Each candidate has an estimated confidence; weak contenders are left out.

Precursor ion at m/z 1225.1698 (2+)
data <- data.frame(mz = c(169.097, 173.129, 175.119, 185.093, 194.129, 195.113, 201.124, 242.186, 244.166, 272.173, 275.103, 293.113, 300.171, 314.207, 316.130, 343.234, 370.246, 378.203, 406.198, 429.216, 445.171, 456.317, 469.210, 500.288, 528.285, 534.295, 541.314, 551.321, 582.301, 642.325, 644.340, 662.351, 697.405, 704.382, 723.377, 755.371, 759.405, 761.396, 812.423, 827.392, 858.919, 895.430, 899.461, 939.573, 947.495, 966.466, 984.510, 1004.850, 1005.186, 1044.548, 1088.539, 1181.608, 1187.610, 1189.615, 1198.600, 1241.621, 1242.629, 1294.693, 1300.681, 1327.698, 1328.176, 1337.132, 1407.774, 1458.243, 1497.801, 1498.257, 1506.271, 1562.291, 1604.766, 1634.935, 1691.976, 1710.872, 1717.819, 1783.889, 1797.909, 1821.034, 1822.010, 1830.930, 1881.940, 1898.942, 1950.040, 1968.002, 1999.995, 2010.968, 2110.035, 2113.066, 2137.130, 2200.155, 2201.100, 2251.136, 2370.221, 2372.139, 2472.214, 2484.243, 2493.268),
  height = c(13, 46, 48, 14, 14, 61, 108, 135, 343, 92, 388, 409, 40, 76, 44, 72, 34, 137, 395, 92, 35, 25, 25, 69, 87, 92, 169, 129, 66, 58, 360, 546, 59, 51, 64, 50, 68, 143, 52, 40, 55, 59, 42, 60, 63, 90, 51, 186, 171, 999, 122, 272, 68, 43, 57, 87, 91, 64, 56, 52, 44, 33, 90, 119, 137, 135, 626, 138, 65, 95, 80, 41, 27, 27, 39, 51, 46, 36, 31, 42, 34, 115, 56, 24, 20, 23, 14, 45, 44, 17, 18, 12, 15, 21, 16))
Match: TVIWEEGPSGELVIQQNLLVPK - highly likely
Modifications: none | Chemical formula: C112H181N27O34 | Calculated mass: 2448.3264 Da | Precursor mass error: -0.6 ppm | Bond coverage: 10 of 21 | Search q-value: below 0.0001
Explained peaks: 173.129: a2, 201.124: b2, 244.166: y2, 314.207: b3, 343.234: y3, 456.317: y4, 500.288: b4, 939.573: y8, 1634.935: y15, 1691.976: y16, 1821.034: y17, 1950.040: y18

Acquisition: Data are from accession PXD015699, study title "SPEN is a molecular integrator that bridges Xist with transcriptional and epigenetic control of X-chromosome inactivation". Source organism: Mus musculus. Sample details: material: nuclear extract; extract: GFP-trap immunoprecipitate. enzyme=trypsin. Fragment spectra were generated by HCD and measured on Q Exactive HF-X.